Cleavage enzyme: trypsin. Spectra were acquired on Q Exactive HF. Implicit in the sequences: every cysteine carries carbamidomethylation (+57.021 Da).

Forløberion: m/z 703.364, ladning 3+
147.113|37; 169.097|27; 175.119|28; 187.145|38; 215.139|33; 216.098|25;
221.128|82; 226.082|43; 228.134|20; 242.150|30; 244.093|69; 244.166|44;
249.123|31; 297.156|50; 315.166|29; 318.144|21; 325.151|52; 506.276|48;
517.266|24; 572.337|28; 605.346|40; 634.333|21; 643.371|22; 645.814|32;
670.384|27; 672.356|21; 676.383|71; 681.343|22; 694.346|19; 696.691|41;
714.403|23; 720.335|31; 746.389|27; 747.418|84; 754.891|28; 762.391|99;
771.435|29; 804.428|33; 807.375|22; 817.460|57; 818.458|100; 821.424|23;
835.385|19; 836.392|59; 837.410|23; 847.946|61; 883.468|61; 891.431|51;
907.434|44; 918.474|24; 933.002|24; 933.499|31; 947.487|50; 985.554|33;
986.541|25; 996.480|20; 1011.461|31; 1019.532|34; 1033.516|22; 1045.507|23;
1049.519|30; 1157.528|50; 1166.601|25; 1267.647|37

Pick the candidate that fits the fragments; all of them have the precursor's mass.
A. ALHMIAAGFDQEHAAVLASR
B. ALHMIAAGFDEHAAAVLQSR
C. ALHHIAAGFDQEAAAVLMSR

C
b and y ions matched to peaks: 1 for A, 1 for B and 15 for C.

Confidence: 99%
Labelled peaks: 818.46 y8 | 747.42 y7 | 676.38 y6 | 947.49 y9 | 506.28 y4 | 605.35 y5 | 645.81 b12(2+) | 242.15 internal-AAV | 771.44 b8 | 175.12 y1 | 572.34 b5 | 517.27 b10(2+) | 714.40 b7 | 643.37 b6 | 1033.52 b10 | 681.34 b13(2+)
Likely also present: ENVASVQITFKEPFGTQGR, charge 3, m/z 703.36; its peaks: 244.09 b2 | 762.39 y7 | 891.43 y8 | 1019.53 y9 | 1166.60 y10 | 1267.65 y11